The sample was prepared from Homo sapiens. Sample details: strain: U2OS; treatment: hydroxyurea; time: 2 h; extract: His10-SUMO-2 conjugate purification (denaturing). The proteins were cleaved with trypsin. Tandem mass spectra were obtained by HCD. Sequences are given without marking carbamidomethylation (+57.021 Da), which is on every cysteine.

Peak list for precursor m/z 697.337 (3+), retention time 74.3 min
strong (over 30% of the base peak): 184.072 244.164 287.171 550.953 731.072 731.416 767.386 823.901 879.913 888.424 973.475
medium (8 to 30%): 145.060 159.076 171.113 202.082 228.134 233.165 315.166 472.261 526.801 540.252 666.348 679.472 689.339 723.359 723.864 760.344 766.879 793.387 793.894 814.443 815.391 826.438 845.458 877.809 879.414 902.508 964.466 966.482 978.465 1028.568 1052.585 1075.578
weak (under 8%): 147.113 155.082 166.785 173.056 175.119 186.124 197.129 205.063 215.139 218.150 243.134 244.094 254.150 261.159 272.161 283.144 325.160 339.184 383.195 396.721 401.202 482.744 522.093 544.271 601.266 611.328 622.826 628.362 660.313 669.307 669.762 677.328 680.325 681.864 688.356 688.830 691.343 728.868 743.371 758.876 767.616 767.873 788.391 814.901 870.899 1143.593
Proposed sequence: (+43.01)-TGLENSNSTDTLWRPMPK (99%)
Modifications: carbamylation on the N-terminus | Molecular formula: C88H140N26O31S | Intensity explained: 58% | From protein: MAX gene-associated protein (MGA, Q8IWI9) | Precursor neutral mass: 2088.989 Da
Ions assigned: y1 = 147.113; y2 = 244.164; y4 = 472.261; y5 = 628.362; y6 = 814.443; y8 = 1028.568; y9 = 1143.593; y10^2 = 622.826; y11^2 = 666.348; y12^2 = 723.359; y13^2 = 766.879; y14^2 = 823.901; y15^2 = 888.424; y17^2 = 973.475; b1 = 145.060; b2 = 202.082; b3 = 315.166; y5-NH3 = 611.328; y14-H2O^2 = 814.901; y14-NH3^2 = 815.391; y15-H2O^2 = 879.414; y15-NH3^2 = 879.913; y17-H2O^2 = 964.466; b2-H2O = 184.072; a3 = 287.171; GL internal = 171.113; TL-H2O internal = 197.129; TL internal = 215.139; LE internal = 243.134; EN internal = 244.094; y12^2 13C = 723.864; y13^2 13C = 767.386